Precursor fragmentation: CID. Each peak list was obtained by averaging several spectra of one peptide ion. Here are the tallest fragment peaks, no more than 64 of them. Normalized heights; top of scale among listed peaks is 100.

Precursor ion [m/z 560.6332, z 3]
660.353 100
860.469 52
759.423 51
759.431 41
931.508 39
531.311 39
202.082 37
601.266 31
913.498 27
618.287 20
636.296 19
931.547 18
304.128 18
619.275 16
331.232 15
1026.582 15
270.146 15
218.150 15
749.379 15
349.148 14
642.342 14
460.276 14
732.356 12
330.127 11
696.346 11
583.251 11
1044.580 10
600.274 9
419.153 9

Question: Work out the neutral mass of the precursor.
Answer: (m/z − 1.00728) × 3 = 1678.878 Da.

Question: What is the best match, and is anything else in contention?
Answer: SNFSSLLATVEAELAK
Match confidence: 99%

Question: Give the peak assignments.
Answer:
  660.353 y6
  860.469 y8
  759.423 y7
  931.508 y9
  531.311 y5
  202.082 b2
  913.498 y9-H2O
  618.287 b6-H2O
  636.296 b6
  619.275 b6-NH3
  331.232 y3
  1026.582 y10-H2O
  218.150 y2
  749.379 b7
  349.148 b3
  642.342 y6-H2O
  460.276 y4
  732.356 b7-NH3
  330.127 int. EAE
  1044.580 y10
  419.153 b4-NH3

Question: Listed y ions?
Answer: y2, y3, y4, y5, y6, y7, y8, y9 and y10.

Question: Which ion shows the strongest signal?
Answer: Assignment for m/z 660.353: y6, i.e. the last 6 residues (EAELAK), charge 1+.

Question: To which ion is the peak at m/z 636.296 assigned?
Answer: m/z 636.296 is assigned as b6, that is, the first 6 residues (SNFSSL), charge 1+.